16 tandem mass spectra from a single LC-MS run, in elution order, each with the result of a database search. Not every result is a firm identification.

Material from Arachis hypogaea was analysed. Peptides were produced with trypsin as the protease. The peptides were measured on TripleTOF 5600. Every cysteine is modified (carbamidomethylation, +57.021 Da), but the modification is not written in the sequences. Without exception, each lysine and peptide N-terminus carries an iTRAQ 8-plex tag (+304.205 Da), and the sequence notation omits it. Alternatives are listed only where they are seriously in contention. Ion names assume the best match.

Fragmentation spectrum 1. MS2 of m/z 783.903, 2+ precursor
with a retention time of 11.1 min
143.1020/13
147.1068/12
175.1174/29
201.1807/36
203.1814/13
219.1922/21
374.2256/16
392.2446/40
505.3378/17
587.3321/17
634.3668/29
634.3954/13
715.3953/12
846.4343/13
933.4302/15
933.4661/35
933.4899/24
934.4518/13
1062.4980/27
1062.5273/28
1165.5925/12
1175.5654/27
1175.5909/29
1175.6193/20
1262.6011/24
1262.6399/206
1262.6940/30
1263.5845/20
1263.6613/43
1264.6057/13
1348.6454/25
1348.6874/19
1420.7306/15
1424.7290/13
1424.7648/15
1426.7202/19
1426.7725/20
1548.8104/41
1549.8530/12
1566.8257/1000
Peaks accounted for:
175.12	y1
392.24	b1
505.34	b2
587.33	y5
634.37	b3
715.40	y6
846.43	y7
933.47	y8
1062.50	y9
1165.59	b8
1175.59	y10
1566.83	precursor
First choice: SLESMQANVQR
Probability correct: 90%
Elemental formula: C57[13C]7H111N20[15N]O22S | Theoretical neutral mass: 1565.8138 Da | Backbone bonds with an ion: 8 of 10

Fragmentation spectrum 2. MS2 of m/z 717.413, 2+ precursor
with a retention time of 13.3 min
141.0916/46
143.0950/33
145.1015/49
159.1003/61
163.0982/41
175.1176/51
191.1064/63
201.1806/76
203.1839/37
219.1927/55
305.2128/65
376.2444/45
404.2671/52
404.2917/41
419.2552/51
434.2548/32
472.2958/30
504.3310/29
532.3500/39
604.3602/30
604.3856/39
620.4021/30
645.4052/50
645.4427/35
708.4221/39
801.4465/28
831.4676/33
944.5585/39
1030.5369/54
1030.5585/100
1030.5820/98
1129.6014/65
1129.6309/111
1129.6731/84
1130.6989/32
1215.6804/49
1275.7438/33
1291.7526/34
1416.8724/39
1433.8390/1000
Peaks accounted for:
175.12	y1
305.21	tag ion
472.30	y4
708.42	precursor-H2O++
801.45	y7
831.47	b6-H2O
1030.56	y10
First choice: VSAAESIPVTR
Probability correct: 90%
Elemental formula: C55[13C]7H108N17[15N]O20 | Theoretical neutral mass: 1432.8192 Da | Backbone bonds with an ion: 4 of 10 | Protein: Vesicle-fusing ATPase (Ahy_B03g063224, A0A444ZWR3) | Position in protein: 90-100 | Species: Arachis hypogaea

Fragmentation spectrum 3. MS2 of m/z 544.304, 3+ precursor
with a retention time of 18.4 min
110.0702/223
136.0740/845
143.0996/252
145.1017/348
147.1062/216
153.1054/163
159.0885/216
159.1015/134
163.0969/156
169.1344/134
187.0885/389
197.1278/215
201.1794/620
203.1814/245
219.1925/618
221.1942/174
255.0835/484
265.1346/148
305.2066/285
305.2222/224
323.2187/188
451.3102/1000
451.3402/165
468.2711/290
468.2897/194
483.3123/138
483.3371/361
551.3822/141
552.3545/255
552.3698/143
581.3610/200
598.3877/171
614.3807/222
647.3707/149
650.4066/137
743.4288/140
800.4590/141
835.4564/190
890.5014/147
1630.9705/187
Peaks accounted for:
136.07	imm. Y
451.31	y1
468.27	b1
581.36	b2
614.38	y2
743.43	y3
800.46	y4
First choice: YISYGEYK
Probability correct: 99%
Elemental formula: C63[13C]14H115N15[15N]2O21 | Theoretical neutral mass: 1629.8864 Da | Backbone bonds with an ion: 6 of 7

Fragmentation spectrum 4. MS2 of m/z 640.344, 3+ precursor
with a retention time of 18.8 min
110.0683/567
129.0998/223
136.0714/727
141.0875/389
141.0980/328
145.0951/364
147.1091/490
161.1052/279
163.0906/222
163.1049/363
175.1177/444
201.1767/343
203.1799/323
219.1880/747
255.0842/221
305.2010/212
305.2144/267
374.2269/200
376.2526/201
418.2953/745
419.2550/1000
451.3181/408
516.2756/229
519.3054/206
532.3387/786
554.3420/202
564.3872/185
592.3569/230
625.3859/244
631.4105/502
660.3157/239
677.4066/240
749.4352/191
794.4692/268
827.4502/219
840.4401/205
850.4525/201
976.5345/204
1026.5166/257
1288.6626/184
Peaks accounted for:
175.12	y1
305.21	tag ion
419.26	b1
532.34	b2
631.41	b3
794.47	b4
840.44	y7
1026.52	y9
First choice: NIVYVADTENHALR
Probability correct: 99%
Elemental formula: C77[13C]7H135N24[15N]O26 | Theoretical neutral mass: 1918.0215 Da | Backbone bonds with an ion: 7 of 13

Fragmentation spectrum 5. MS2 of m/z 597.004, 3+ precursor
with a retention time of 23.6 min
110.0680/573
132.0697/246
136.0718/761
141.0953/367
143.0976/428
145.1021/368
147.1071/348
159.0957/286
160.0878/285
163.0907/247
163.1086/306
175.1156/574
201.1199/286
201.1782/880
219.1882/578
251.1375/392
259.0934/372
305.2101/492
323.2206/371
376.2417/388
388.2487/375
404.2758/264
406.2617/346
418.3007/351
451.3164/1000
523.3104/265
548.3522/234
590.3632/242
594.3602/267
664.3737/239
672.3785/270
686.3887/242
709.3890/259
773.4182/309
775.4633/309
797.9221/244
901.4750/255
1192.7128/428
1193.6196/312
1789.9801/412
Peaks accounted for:
175.12	y1
418.30	b1
773.42	y6
775.46	b5
901.48	y7
First choice: ISNVGLQHSLNFR
Probability correct: 90%
Elemental formula: C72[13C]7H129N24[15N]O22 | Theoretical neutral mass: 1787.9949 Da | Backbone bonds with an ion: 5 of 12 | Protein: L-ascorbate oxidase (Ahy_A08g037718, A0A445BRK8) | Position in protein: 223-235 | Species: Arachis hypogaea

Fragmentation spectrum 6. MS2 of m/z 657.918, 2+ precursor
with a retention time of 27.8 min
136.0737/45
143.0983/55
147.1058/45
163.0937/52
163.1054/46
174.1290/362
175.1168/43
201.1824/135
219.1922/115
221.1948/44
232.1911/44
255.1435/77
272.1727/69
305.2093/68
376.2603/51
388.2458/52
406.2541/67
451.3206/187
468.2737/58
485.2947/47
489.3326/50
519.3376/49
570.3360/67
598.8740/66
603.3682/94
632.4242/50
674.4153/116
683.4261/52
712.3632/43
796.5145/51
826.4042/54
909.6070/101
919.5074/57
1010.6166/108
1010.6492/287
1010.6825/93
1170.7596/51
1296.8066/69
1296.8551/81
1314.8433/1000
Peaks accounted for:
175.12	y1
255.14	y2-NH3
272.17	y2
305.21	tag ion
406.25	b1
519.34	b2
570.34	y5
632.42	b3
683.43	y6
796.51	y7
1314.84	precursor
First choice: TILIQGIPR
Probability correct: 90%
Elemental formula: C53[13C]7H107N16[15N]O15 | Theoretical neutral mass: 1313.8338 Da | Backbone bonds with an ion: 6 of 8

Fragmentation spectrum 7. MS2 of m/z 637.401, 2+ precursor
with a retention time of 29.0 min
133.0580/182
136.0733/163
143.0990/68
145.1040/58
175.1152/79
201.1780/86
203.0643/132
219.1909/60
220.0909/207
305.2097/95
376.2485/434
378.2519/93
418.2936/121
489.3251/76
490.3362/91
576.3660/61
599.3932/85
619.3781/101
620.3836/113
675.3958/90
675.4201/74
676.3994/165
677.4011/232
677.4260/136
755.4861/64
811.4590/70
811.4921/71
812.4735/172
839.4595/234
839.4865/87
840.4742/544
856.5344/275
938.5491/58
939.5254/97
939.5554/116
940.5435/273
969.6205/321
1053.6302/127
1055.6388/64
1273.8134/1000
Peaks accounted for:
378.25	y7++
576.37	b3
599.39	y5
755.49	y7
856.53	y8
First choice: LTGVPTLIR
Probability correct: 90%
Elemental formula: C51[13C]7H104N15[15N]O15 | Theoretical neutral mass: 1272.8072 Da | Backbone bonds with an ion: 4 of 8 | Protein: Thioredoxin-like protein Clot (Ahy_A07g036163, A0A444Y1T0) | Position in protein: 96-104 | Species: Arachis hypogaea

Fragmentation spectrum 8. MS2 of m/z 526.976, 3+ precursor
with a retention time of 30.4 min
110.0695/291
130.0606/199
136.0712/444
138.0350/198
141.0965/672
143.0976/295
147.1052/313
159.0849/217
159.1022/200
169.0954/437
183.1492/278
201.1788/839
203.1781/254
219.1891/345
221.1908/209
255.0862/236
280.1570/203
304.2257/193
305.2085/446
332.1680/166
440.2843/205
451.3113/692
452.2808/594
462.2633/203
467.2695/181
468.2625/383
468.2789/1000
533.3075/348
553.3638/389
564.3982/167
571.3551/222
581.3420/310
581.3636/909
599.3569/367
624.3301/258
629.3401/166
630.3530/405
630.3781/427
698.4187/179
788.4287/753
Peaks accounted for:
440.28	a1
468.28	b1
533.31	y5
553.36	a2
581.36	b2
630.35	y6
788.43	y8
First choice: YLPISAPALSSR
Probability correct: 99%
Elemental formula: C65[13C]7H119N18[15N]O20 | Theoretical neutral mass: 1577.9084 Da | Backbone bonds with an ion: 5 of 11

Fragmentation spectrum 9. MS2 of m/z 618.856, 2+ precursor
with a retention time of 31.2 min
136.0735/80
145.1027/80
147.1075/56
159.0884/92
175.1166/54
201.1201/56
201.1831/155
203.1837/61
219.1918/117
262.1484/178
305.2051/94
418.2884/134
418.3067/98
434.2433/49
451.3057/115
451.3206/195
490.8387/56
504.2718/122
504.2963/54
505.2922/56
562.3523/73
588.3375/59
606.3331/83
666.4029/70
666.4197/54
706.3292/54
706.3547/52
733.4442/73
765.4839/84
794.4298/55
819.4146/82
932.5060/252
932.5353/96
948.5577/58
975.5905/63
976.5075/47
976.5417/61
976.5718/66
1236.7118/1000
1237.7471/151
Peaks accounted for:
175.12	y1
262.15	y2
418.29	b1
504.27	y4
706.33	y6
733.44	b4
819.41	y7
First choice: LLSDLESR
Probability correct: 98%
Elemental formula: C46[13C]7H93N14[15N]O18 | Theoretical neutral mass: 1235.7028 Da | Backbone bonds with an ion: 5 of 7

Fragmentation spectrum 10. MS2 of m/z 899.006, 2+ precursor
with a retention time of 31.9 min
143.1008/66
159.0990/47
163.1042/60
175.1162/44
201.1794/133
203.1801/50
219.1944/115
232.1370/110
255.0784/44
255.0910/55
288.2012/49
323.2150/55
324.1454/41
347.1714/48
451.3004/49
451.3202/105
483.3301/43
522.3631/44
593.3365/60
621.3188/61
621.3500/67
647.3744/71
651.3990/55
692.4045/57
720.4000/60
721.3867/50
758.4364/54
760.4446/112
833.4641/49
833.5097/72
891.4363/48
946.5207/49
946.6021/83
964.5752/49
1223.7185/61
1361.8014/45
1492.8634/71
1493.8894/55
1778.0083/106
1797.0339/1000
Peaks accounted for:
451.32	y1
522.36	y2
593.34	a3
651.40	y3
720.40	b4
833.46	y5-H2O
964.58	y6
1361.80	y10
First choice: MNAVLLAEEAK
Probability correct: 90%
Elemental formula: C65[13C]14H137N19[15N]2O23S | Theoretical neutral mass: 1796.0327 Da | Backbone bonds with an ion: 6 of 10

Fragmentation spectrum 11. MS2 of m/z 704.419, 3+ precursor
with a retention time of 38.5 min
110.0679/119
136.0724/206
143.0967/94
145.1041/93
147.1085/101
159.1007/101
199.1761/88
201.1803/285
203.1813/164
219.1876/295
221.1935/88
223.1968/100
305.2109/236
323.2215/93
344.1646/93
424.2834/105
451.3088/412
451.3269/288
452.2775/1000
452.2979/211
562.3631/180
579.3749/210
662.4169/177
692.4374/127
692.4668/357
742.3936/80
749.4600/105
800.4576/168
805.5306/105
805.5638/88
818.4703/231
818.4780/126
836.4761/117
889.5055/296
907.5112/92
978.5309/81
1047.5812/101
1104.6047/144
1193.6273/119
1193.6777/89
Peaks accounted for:
305.21	tag ion
424.28	a1
451.31	y5-NH3++
451.33	y1
452.28	b1
579.37	y2
662.42	b3
692.47	y3
749.46	b4
805.53	y4
818.47	b5-H2O
836.48	b5
889.51	b6-H2O
907.51	b6
1047.58	b8-H2O
1104.60	b9-H2O
1193.63	b10
First choice: FPLSSAASGALIIQK
Probability correct: 99%
Elemental formula: C83[13C]14H163N23[15N]2O26 | Theoretical neutral mass: 2110.2611 Da | Backbone bonds with an ion: 10 of 14 | Protein: Macro domain-containing protein (Ahy_B06g085344, A0A444YU81) | Position in protein: 60-74 | Species: Arachis hypogaea

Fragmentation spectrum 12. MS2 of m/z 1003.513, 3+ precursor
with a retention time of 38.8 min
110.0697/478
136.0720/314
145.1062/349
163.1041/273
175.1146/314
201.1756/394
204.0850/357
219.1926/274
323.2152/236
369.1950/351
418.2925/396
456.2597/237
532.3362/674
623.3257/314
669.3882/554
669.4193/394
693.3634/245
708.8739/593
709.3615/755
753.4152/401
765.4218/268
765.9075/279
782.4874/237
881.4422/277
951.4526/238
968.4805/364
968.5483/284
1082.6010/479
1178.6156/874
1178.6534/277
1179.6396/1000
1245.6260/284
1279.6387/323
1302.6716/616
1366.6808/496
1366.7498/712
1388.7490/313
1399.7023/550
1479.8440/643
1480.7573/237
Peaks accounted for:
110.07	imm. H
136.07	imm. Y
175.11	y1
418.29	b1
456.26	b5++
532.34	b2
623.33	b8++
669.39	b3
708.87	b10++
782.49	b4
881.44	y7
951.45	y8-NH3
968.48	y8
968.55	b6
1082.60	b7
1178.62	y10
1245.63	b8
1279.64	y11
1302.67	b9
1366.68	y12
1399.70	b10-NH3
First choice: LNHIEGNYGNILSTPLSQSQSLYR
Probability correct: 99%
Elemental formula: C125[13C]7H210N37[15N]O42 | Theoretical neutral mass: 3007.5670 Da | Backbone bonds with an ion: 16 of 23

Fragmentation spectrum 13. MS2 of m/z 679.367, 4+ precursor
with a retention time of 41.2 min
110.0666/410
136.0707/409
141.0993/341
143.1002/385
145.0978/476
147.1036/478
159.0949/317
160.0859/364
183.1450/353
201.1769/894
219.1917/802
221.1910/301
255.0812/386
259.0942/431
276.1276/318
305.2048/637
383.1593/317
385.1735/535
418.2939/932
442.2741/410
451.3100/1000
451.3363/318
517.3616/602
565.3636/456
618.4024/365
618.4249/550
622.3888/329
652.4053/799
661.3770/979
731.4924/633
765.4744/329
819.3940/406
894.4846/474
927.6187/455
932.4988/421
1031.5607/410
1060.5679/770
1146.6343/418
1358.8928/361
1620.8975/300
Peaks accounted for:
418.29	b1
451.31	y1
565.36	y2
652.41	y3
661.38	b3
765.47	y4
1060.57	b7
First choice: IQDINDGLFQESDVALSNK
Probability correct: 90%
Elemental formula: C104[13C]14H192N30[15N]2O40 | Theoretical neutral mass: 2713.4384 Da | Backbone bonds with an ion: 7 of 18

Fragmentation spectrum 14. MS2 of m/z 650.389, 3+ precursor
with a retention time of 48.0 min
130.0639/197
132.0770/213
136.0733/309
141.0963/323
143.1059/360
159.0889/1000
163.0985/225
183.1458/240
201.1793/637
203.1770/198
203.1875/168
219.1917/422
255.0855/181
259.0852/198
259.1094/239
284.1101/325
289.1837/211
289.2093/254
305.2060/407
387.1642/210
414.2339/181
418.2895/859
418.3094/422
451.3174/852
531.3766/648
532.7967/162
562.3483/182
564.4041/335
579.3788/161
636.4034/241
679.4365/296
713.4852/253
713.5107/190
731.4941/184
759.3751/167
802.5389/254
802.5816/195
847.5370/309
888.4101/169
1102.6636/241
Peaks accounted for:
159.09	imm. W
418.29	b1
451.32	y1
531.38	b2
564.40	y2
679.44	y3
713.49	b4-H2O
731.49	b4
802.54	b5
1102.66	b7
First choice: IILSAWNPADLK
Probability correct: 99%
Elemental formula: C77[13C]14H149N21[15N]2O23 | Theoretical neutral mass: 1948.1607 Da | Backbone bonds with an ion: 8 of 11

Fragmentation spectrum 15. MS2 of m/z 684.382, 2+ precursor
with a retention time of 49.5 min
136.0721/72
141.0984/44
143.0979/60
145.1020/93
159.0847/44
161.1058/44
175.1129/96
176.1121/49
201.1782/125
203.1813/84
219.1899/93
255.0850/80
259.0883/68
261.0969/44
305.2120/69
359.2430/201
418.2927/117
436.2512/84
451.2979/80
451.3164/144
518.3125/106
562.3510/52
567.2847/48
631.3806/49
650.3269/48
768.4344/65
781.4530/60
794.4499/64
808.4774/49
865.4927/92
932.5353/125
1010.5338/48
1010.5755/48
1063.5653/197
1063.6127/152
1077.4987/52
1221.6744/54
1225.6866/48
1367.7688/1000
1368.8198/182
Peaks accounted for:
305.21	tag ion
359.24	y3
436.25	b1
567.28	b2
650.33	b3-H2O
932.54	y8
1367.77	precursor
First choice: MMTIIDLAR
Probability correct: 90%
Elemental formula: C52[13C]7H106N15[15N]O16S2 | Theoretical neutral mass: 1366.7619 Da | Backbone bonds with an ion: 3 of 8

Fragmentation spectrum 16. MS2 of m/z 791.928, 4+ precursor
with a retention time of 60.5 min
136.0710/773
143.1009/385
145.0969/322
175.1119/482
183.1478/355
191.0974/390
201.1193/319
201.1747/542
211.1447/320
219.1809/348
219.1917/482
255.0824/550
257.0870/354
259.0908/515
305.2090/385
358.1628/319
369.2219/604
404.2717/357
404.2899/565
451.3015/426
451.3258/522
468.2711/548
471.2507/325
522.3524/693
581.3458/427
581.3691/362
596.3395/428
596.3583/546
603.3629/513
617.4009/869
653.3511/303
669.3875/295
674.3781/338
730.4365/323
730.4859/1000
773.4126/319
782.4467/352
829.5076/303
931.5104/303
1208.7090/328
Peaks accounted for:
358.16	LDE internal
404.29	b1
451.33	y1
471.25	ILDE internal
522.35	y2
596.34	y8-NH3++
617.40	b3
669.39	y3
730.49	b4
782.45	y11++
1208.71	y8
First choice: VVNIPNSMTILDELLPISIEM(ox)AK
Probability correct: 70%
Alternatives: VVNIPNSM(ox)TILDELLPISIEMAK, probability 20%